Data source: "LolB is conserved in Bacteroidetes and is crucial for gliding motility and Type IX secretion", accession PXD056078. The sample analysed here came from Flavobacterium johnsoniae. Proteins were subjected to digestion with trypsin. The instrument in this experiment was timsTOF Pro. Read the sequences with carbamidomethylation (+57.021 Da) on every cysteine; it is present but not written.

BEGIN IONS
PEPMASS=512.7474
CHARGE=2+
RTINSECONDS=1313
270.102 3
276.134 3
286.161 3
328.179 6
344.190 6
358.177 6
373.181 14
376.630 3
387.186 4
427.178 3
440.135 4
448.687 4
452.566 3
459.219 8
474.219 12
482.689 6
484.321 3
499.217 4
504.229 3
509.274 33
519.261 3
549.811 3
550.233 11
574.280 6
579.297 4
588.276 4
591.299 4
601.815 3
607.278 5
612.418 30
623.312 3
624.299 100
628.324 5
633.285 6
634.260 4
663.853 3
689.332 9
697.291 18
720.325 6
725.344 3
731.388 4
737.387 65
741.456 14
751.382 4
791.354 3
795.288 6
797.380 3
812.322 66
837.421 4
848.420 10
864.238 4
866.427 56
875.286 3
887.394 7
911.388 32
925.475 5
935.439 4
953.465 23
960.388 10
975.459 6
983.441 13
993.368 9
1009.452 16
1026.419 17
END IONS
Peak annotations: 276.13 -> internal-FQ | 344.19 -> y3-H2O | 509.27 -> y4 | 607.28 -> y5-NH3 | 624.30 -> y5 | 737.39 -> y6 | 791.35 -> b7 | 848.42 -> y7-H2O | 866.43 -> y7 | 935.44 -> y8-H2O | 953.47 -> y8
ID: ASELDFQSK
Posterior probability: 0.99
Molecular formula: C44H69N11O17 | Calculated mass: 1023.4873 Da | Error: -6.9 ppm | Explained intensity: 41% | Bond coverage: 6 of 8 | Order not shown by the fragments: F6-Q7, S8-K9